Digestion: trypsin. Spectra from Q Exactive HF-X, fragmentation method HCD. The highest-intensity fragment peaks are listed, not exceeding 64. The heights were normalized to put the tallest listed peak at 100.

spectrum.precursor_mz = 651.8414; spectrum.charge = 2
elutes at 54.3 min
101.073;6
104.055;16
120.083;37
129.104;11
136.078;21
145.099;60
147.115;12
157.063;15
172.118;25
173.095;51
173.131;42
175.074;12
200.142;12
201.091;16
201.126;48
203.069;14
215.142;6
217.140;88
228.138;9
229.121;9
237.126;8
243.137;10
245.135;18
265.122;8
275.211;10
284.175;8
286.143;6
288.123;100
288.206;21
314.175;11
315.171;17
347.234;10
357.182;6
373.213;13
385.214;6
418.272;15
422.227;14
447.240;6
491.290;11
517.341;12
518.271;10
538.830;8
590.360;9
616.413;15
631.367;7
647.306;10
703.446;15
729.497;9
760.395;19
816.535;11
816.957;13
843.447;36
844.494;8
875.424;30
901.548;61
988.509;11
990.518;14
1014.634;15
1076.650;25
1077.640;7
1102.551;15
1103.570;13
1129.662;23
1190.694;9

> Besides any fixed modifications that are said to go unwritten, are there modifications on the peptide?
No, there is none to report.

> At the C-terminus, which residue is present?
Arginine (R)

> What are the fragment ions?
a2: 173.131
b2: 201.126
y2: 288.206
b3: 315.171
y5: 647.306
y6: 760.395
y7: 875.424
y8: 988.509
y9: 1102.551

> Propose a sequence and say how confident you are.
SLNLDLEDDLR [0.99]

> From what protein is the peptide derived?
DNA topoisomerase 1 (topA, A0A1D2KVS2, Brochothrix thermosphacta), residues 97 to 107.

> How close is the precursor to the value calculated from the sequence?
The error is +16.8 ppm relative to the theoretical m/z of 651.8304.

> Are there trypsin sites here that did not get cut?
None.

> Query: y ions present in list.
y2, y5, y6, y7, y8 and y9.